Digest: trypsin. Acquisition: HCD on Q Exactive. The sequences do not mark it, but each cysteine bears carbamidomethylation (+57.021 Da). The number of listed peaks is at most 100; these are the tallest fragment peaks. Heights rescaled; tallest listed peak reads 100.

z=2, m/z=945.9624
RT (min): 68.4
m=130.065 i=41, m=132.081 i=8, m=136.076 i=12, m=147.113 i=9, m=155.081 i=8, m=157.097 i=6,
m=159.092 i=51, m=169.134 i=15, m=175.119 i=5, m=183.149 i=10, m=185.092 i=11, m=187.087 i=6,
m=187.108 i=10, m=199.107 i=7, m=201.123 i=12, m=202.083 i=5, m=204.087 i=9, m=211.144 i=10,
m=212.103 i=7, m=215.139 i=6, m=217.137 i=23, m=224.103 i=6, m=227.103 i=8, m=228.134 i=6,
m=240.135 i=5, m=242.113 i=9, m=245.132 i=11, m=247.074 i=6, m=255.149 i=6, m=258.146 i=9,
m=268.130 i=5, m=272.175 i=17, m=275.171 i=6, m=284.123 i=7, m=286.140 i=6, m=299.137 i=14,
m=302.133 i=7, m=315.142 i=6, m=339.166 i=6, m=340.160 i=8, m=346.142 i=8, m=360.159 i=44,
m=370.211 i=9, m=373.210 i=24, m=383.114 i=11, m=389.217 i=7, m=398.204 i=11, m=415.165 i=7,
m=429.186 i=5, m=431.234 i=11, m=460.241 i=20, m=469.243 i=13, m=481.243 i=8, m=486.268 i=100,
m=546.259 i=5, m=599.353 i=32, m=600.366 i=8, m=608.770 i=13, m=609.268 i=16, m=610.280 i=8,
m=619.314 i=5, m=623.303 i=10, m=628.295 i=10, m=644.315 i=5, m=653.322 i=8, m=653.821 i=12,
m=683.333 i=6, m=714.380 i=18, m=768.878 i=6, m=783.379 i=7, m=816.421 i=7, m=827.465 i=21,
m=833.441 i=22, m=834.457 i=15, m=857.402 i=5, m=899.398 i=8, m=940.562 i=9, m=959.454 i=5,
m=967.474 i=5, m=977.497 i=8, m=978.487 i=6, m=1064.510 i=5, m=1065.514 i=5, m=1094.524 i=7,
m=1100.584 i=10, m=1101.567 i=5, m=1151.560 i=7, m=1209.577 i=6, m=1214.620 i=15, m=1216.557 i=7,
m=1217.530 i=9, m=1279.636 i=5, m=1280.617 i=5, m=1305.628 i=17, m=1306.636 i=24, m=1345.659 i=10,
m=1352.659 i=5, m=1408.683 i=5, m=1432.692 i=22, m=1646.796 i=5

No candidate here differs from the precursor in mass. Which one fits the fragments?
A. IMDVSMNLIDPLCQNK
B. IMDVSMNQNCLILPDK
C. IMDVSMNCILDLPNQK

Choice C (IMDVSMNCILDLPNQK).

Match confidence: 99%
Peaks accounted for: [(147.11, "y1"), (217.14, "a2"), (245.13, "b2"), (258.15, "y2-NH3"), (275.17, "y2"), (284.12, "DVS-H2O internal"), (302.13, "DVS internal"), (340.16, "PNQ internal"), (346.14, "MDV internal"), (360.16, "b3"), (389.22, "y3"), (469.24, "y4-NH3"), (486.27, "y4"), (546.26, "b5"), (599.35, "y5"), (714.38, "y6"), (827.47, "y7"), (1100.58, "y9"), (1214.62, "y10"), (1345.66, "y11"), (1432.69, "y12"), (1646.80, "y14")]